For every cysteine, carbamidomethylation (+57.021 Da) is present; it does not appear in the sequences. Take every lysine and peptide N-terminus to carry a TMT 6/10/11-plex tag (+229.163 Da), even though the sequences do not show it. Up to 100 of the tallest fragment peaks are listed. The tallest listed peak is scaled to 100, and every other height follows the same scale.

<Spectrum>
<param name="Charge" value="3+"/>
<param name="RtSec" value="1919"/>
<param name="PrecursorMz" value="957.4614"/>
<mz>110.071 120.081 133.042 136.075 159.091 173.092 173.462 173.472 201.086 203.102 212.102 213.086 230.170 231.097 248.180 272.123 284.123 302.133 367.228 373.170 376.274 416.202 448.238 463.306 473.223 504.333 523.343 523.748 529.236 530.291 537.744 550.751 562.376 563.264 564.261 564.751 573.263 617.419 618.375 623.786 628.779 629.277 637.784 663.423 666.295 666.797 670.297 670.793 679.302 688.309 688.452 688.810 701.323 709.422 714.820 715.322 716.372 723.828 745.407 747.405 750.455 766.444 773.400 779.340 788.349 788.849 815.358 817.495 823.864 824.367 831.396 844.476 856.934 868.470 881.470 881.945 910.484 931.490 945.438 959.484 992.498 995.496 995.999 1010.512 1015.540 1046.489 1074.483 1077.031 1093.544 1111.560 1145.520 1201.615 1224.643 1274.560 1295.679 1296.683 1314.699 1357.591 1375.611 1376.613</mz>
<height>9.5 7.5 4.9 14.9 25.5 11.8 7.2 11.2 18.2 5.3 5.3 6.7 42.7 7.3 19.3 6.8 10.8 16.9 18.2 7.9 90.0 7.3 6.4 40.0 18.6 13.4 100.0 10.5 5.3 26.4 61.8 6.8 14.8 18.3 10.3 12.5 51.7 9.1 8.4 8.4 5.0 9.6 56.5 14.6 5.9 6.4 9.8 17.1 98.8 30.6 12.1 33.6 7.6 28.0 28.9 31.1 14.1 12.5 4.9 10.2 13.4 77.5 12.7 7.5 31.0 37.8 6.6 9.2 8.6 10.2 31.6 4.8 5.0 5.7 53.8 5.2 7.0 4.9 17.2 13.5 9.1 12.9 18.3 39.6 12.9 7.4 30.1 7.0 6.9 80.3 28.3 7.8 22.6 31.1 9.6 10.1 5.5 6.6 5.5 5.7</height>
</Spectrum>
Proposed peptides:
- HYWDNEAETAEAITEDGWFK - 99%
PTMs: only the fixed ones
Chemical formula: C125[13C]8H186N28[15N]2O41
Precursor error: +0.8 ppm
Intensity explained: 78%
Bond coverage: 19 of 19
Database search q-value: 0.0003
Protein match: AMP-dependent synthetase/ligase domain-containing protein (CTHT_0030170, G0S3P9)
Protein's organism: Chaetomium thermophilum
Residues the ladder does not order: none
Ion assignments: 110.071: Imm-H; 120.081: Imm-F; 136.075: Imm-Y; 159.091: Imm-W; 173.092: internal-TA; 201.086: internal-EA; 203.102: internal-ET-CO; 213.086: internal-ET-H2O; 230.170: tag ion; 231.097: internal-ET; 272.123: internal-AEA; 284.123: internal-AET-H2O; 302.133: internal-AET; 367.228: b1; 373.170: internal-AETA; 376.274: y1; 416.202: b4^2; 473.223: b5^2; 523.343: y2; 529.236: b6-NH3^2; 530.291: b2; 537.744: b6^2; 564.261: b7-H2O^2; 564.751: b7-NH3^2; 573.263: b7^2; 628.779: b8-H2O^2; 629.277: b8-NH3^2; 637.784: b8^2; 679.302: b9-H2O^2; 688.309: b9^2; 688.810: b9^2 M+1; 709.422: y3; 714.820: b10-H2O^2; 715.322: b10-H2O^2 M+1; 716.372: b3; 723.828: b10^2; 766.444: y4; 779.340: b11-H2O^2; 788.349: b11^2; 788.849: b11^2 M+1; 815.358: b12-NH3^2; 823.864: b12^2; 824.367: b12^2 M+1; 831.396: b4; 881.470: y5; 945.438: b5; 992.498: y6-H2O; 1010.512: y6; 1046.489: a6; 1074.483: b6; 1093.544: y7-H2O; 1111.560: y7; 1145.520: b7; 1224.643: y8; 1274.560: b8; 1295.679: y9; 1296.683: y9 M+1; 1357.591: b9-H2O; 1375.611: b9; 1376.613: b9 M+1

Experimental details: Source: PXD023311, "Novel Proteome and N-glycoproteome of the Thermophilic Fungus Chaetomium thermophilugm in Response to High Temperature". Species of origin: Thermochaetoides thermophila. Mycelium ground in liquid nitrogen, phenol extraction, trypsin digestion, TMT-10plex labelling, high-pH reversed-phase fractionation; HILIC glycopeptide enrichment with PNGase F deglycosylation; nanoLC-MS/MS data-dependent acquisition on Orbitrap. Sample details: strain: CGMCC 3.17990; material: mycelium; medium: CCM medium; time: 3 days growth; temperature: 30, 50 and 55 °C mixed in one TMT set; fraction: 12. Enzyme used for proteolysis: trypsin. Instrument used: Q Exactive Plus. Fragmentation used: HCD.